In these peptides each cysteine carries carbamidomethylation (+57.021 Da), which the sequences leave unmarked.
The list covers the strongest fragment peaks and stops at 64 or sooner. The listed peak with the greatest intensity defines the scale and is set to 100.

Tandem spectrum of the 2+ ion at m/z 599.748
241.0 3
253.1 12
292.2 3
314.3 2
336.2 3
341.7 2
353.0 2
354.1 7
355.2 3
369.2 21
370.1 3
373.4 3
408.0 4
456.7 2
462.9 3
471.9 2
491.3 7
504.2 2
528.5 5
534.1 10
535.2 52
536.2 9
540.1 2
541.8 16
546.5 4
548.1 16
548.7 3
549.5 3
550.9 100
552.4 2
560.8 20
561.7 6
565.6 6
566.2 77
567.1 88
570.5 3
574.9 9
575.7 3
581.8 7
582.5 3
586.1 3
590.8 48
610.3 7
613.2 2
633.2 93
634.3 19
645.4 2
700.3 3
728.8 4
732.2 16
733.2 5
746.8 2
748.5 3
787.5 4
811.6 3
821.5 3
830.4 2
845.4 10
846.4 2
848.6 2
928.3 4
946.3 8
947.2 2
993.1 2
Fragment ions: 550.9 prec-H3PO4++, 633.2 y5, 566.2 b5, 535.2 y5-H3PO4, 590.8 prec-H2O++, 369.2 y3, 634.3 y5 13C, 548.1 b5-H2O, 732.2 b7-H3PO4, 253.1 b2, 845.4 y7, 536.2 y4, 946.3 y8, 354.1 b3, 733.2 b7-H3PO4 13C, 928.3 y8-H2O, 336.2 b3-H2O, 370.1 y3 13C, 830.4 b7, 846.4 y7 13C, 947.2 y8 13C
Peptide: HDTPDPS[Phospho]PPR, almost certain, 99%
Modified residues: phosphorylation on S7
Bonds covered: 5 of 9
From protein: BUD13 homolog (Bud13, Q8R149)
Measured neutral mass: 1197.481 Da

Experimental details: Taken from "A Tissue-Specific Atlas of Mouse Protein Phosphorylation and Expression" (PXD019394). organism=Mus musculus. Sample conditions: run type: fraction series; material: testis; extract: phosphopeptides, SCX-IMAC enrichment; fraction: 11. Digestion of the proteins employed trypsin. Setup: LTQ Orbitrap, CID. Low-resolution MS/MS; allow 0.5 m/z on fragment masses.